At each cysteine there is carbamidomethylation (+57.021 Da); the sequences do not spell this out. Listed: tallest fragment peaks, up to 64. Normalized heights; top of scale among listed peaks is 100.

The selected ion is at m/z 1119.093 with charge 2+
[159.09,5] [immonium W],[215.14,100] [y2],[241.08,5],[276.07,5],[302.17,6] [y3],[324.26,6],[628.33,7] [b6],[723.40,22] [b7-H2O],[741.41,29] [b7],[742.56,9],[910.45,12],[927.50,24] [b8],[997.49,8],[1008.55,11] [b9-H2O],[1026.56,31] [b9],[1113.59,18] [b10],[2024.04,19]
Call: APKETTIWVSPSPILEEGSPV
Certainty: 0.90
Modified residues: none
Formula: C102H161N23O33
Theoretical neutral mass: 2236.1627 Da
Backbone bonds with an ion: 7 of 20
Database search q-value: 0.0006
Source protein: Vascular cell adhesion protein 1 (Vcam1, P29533)
Protein positions: 510-530
Order not fixed by the main ion series: A1-T6, P11-G18, P20-V21

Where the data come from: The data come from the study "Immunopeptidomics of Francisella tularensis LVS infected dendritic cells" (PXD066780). Was there a digestion step? No, the peptides were measured without protease treatment. These spectra were measured on Q Exactive.